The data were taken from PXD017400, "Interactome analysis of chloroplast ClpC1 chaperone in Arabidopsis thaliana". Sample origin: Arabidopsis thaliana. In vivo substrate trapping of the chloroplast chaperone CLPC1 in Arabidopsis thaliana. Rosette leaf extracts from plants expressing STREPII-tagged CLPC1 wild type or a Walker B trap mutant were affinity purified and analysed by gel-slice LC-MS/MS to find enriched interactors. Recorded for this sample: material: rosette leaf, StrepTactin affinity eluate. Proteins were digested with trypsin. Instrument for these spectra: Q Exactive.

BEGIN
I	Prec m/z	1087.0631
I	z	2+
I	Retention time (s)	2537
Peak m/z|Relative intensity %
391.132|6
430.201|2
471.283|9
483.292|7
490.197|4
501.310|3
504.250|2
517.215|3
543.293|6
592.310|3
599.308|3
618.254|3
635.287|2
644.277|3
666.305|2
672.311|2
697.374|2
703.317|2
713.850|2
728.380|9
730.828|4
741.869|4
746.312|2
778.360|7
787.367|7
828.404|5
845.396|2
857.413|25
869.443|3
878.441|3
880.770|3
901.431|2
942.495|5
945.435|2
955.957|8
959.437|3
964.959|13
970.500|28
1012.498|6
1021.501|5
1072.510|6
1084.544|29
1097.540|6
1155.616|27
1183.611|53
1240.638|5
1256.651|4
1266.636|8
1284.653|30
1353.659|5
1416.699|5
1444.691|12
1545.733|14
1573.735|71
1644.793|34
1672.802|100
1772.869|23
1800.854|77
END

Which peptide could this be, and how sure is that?
GRDTLGQEINVTC(cam)EVQQLL, probability 90%

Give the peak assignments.
501.31  y4
430.20  b4
543.29  b5
728.38  b7
857.41  b8
970.50  b9
1084.54  b10
1183.61  b11
592.31  b11 2+
1284.65  b12
1444.69  b13
1573.74  b14
787.37  b14 2+
1672.80  b15
1800.85  b16
964.96  b17 2+
1021.50  b18 2+
483.29  y4-H2O
1266.64  b12-H2O
713.85  b13-H2O 2+
778.36  b14-H2O 2+
828.40  b15-NH3 2+
955.96  b17-H2O 2+
1012.50  b18-H2O 2+
1155.62  a11
1416.70  a13
1545.73  a14
1772.87  a16
391.13  internal TC(cam)E
490.20  internal VTC(cam)E

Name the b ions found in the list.
b4, b5, b7, b8, b9, b10, b11, b12, b13, b14, b15, b16, b17 and b18.

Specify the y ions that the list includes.
y4.